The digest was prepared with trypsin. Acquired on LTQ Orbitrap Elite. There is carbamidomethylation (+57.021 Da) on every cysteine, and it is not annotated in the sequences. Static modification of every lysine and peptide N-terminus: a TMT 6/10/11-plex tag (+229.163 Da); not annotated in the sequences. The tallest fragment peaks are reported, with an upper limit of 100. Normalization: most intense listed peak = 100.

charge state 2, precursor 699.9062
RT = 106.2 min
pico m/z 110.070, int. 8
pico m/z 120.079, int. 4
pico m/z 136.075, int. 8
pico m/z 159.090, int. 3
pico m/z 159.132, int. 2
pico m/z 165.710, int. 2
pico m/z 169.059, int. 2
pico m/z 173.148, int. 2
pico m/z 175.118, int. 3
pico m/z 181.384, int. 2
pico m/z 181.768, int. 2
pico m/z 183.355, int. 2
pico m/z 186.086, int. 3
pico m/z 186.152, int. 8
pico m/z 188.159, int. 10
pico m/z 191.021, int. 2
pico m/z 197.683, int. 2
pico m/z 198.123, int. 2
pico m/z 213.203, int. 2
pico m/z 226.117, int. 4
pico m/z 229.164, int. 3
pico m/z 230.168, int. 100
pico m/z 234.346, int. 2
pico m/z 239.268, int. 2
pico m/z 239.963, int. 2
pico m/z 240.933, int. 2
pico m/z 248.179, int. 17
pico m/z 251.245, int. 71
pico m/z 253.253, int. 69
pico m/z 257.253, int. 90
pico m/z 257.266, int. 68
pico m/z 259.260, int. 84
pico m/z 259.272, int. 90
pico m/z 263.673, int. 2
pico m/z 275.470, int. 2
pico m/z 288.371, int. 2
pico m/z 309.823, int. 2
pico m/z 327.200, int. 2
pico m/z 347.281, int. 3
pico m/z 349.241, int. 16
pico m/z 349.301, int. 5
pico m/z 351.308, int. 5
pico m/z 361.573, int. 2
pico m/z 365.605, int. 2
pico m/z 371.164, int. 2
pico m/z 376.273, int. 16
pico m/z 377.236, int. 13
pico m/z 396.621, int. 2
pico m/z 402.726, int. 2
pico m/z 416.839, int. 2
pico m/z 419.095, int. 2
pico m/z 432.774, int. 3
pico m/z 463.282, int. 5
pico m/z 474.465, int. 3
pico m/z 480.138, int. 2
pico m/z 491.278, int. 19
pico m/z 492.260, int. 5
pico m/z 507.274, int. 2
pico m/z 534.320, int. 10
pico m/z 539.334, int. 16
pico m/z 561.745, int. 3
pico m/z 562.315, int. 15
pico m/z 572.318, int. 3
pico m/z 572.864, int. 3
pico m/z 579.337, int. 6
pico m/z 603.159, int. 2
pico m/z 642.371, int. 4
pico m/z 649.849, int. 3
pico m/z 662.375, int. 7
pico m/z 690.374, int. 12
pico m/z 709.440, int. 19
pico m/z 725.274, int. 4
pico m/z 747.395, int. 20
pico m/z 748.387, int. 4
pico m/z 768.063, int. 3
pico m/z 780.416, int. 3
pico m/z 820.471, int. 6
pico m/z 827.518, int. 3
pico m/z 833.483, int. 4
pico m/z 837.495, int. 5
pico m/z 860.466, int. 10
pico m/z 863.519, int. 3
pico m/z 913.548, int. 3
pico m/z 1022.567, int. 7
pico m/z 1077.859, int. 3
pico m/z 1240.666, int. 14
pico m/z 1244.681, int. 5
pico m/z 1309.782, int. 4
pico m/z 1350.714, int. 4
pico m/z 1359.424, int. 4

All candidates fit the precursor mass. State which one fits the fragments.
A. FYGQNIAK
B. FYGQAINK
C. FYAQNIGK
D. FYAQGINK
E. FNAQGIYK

Final answer: E, FNAQGIYK. Ion types: b and y; matched: 3 for A, 3 for B, 3 for C, 3 for D and 11 for E.

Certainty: very strong, 99%
Peaks accounted for: 230.168 (intact tag), 747.395 (b_5), 709.440 (y_4), 491.278 (b_2), 349.241 (a_1), 539.334 (y_2), 376.273 (y_1), 562.315 (b_3), 377.236 (b_1), 690.374 (b_4), 860.466 (b_6), 534.320 (a_3), 136.075 (Y immonium), 662.375 (a_4), 1022.567 (y_7), 820.471 (y_5-17), 837.495 (y_5), 463.282 (a_2), 120.079 (F immonium)